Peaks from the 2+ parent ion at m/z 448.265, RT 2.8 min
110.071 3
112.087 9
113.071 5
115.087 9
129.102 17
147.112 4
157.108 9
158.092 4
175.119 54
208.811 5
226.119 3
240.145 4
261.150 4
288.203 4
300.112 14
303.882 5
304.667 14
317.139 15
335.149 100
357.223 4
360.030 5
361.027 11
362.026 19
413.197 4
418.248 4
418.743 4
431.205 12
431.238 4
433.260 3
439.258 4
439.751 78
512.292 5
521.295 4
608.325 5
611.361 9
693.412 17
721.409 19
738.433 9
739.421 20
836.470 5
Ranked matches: {"RQVHSLR": "99%"}
PTMs: none; Intensity explained: 50%; Backbone bonds with an ion: 6 of 6; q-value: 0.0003; Source protein: von Willebrand factor A domain-containing protein 8 (VWA8, A3KMH1); Location: 1649-1655; Observed mass: 894.515 Da
Peak assignments: y1 = 175.119, y2 = 288.203, y4 = 512.292, y5 = 611.361, y6 = 739.421, b4 = 521.295, b4++ = 261.150, b5 = 608.325, b5++ = 304.667, b6 = 721.409, y1-H2O = 157.108, y1-NH3 = 158.092, y3-H2O = 357.223, a6 = 693.412, prec-H2O++ = 439.258, prec-NH3++ = 439.751, imm(H) = 110.071, imm(R-NH3) = 112.087

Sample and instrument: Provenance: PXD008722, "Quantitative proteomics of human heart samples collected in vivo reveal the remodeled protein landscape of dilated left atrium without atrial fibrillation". Organism of origin: Homo sapiens. Conditions of this sample: material: right atrium biopsy; clinical group: mitral valve regurgitation; fraction: 7. Proteins were subjected to digestion with trypsin. Run on Q Exactive, fragmented with HCD.